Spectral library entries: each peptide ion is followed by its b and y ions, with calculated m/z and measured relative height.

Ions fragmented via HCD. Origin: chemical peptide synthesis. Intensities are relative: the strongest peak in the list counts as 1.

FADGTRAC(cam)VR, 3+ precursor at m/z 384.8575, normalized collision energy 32
(175.119) 0.14 "y1"
(219.113) 0.04 "b2"
(274.187) 0.02 "y2"
(331.182) 0.01 "y5++"
(381.706) 0.02 "y6++"
(410.216) 1.00 "y7++"
(434.218) 0.05 "y3"
(467.730) 0.35 "y8++"
(503.248) 0.58 "y9++"
(505.255) 0.14 "y4"

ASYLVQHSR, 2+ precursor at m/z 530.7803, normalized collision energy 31
(159.076) 0.09 "b2"
(175.119) 0.07 "y1"
(262.151) 0.14 "y2"
(313.672) 0.09 "y5++"
(322.140) 0.28 "b3"
(370.214) 0.23 "y6++"
(399.210) 0.28 "y3"
(400.208) 0.02 "b7++"
(435.224) 0.17 "b4"
(451.746) 0.43 "y7++"
(495.262) 0.27 "y8++"
(527.268) 0.69 "y4"
(534.292) 0.04 "b5"
(626.337) 1.00 "y5"
(739.421) 0.54 "y6"
(799.410) 0.03 "b7"
(902.484) 0.25 "y7"
(989.516) 0.03 "y8"

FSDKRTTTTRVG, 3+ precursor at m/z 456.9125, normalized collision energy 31
(235.108) 0.06 "b2"
(432.257) 0.02 "y4"
(446.254) 0.03 "y8++"
(510.301) 0.50 "y9++"
(533.304) 0.03 "y5"
(567.815) 0.29 "y10++"
(611.331) 1.00 "y11++"
(634.352) 0.01 "y6"
(735.400) 0.01 "y7"

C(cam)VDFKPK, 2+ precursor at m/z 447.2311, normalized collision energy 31
(147.113) 0.23 "y1"
(244.166) 0.72 "y2"
(260.106) 0.24 "b2"
(317.682) 0.03 "y5++"
(367.216) 0.03 "y6++"
(372.261) 0.14 "y3"
(375.133) 0.23 "b3"
(519.329) 0.29 "y4"
(522.202) 0.02 "b4"
(634.356) 1.00 "y5"
(733.424) 0.16 "y6"